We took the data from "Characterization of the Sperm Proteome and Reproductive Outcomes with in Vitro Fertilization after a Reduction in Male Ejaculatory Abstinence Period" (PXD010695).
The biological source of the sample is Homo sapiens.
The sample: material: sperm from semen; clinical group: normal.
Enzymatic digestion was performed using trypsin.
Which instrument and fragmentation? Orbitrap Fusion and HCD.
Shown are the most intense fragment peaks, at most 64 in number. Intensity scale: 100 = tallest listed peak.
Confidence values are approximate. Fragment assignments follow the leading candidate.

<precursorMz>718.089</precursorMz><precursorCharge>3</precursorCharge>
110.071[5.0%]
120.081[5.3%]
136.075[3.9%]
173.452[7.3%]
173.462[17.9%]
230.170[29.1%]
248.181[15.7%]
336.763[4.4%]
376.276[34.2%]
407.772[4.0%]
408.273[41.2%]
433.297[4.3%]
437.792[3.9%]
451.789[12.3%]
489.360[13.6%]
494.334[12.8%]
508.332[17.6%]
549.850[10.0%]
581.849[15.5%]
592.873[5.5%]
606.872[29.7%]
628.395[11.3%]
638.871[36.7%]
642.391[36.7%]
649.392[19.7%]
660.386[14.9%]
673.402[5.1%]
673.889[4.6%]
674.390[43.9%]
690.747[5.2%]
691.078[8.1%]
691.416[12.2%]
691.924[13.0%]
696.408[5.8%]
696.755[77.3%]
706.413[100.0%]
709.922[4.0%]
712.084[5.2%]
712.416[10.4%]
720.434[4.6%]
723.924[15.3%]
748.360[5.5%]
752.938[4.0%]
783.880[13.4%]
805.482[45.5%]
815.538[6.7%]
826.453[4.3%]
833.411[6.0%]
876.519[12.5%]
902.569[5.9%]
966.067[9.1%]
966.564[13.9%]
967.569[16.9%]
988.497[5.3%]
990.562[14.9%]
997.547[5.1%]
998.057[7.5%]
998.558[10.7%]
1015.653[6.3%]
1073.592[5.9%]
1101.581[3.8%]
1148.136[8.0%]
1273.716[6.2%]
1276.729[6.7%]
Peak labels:
230.170	tag ion
376.276	y(1)
408.273	b(3)++
451.789	b(4)++
489.360	y(2)
508.332	b(5)++
581.849	b(6)++
638.871	b(7)++
649.392	y(3)
674.390	b(8)++
696.755	prec-CH4SO+++
706.413	y(4)
712.084	prec-H2O+++
712.416	prec-NH3+++
723.924	b(9)++
805.482	y(5)
815.538	b(3)
876.519	y(6)
902.569	b(4)
990.562	y(7)
1015.653	b(5)
1073.592	y(8)-CH4SO
1273.716	y(10)-CH4SO
1276.729	b(7)
Candidate: (+229.16)-K(+229.16)IDSLM(+15.99)NAVGC(+57.02)LK(+229.16)
Confidence: high
Matched intensity: 61% | Cleavages seen: 10 of 12 | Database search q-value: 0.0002 | Source protein: Outer dense fiber protein 2 (ODF2, Q5BJF6) | Position in protein: 126-138 | Measured neutral mass: 2151.245 Da | Order not fixed by the main ion series: K1-D3